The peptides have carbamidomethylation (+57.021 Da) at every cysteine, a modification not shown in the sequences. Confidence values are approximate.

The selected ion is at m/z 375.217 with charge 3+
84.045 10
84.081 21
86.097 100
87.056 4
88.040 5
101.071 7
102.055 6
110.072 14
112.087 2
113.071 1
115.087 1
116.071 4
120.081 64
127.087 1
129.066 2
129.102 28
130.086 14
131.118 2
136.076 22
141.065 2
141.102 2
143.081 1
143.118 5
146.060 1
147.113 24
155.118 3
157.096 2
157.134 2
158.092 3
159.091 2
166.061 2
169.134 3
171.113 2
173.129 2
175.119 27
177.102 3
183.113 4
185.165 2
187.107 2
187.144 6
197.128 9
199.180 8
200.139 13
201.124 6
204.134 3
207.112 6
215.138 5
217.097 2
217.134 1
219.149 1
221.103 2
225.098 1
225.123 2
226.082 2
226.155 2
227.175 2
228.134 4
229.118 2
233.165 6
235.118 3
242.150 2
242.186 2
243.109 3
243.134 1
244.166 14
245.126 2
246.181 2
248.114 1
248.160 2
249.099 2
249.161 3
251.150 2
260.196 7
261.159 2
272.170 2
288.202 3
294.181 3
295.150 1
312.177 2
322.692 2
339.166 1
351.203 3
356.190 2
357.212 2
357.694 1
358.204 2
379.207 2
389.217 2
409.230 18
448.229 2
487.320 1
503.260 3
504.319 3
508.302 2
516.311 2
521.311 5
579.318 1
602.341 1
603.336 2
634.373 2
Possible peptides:
  FLQNLVPHR - 99%
Elemental formula: C52H82N16O12
Calculated mass: 1122.6298 Da
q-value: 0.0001
Protein's organism: Homo sapiens
Neutral mass: 1122.629 Da
Order taken from the database: F1-L2
Assignments: 175.12 is y1; 312.18 is y2; 409.23 is y3; 508.30 is y4; 261.16 is b2; 389.22 is b3; 503.26 is b4; 158.09 is y1-NH3; 295.15 is y2-NH3; 233.17 is a2; 169.13 is int(VP-CO); 197.13 is int(VP); 200.14 is int(NL-CO); 228.13 is int(NL); 235.12 is int(PH); 242.15 is int(LQ); 243.11 is int(QN); 356.19 is int(LQN); 84.05 is Q-NH3 immonium; 86.10 is L/I immonium; 87.06 is N immonium; 101.07 is Q immonium; 110.07 is H immonium; 112.09 is R-NH3 immonium; 120.08 is F immonium

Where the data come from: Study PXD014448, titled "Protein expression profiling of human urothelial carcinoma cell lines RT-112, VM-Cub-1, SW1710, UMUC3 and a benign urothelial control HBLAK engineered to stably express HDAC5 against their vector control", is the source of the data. Source organism: Homo sapiens. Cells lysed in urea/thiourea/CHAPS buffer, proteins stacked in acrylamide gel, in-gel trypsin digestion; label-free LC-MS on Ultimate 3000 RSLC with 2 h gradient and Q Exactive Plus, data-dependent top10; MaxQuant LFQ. Sample details: strain: UM-UC-3; material: cultured cells; genotype: empty vector control; health: urothelial carcinoma; medium: DMEM GlutaMAX with 10% fetal calf serum. Digest: trypsin. Fragmentation by HCD.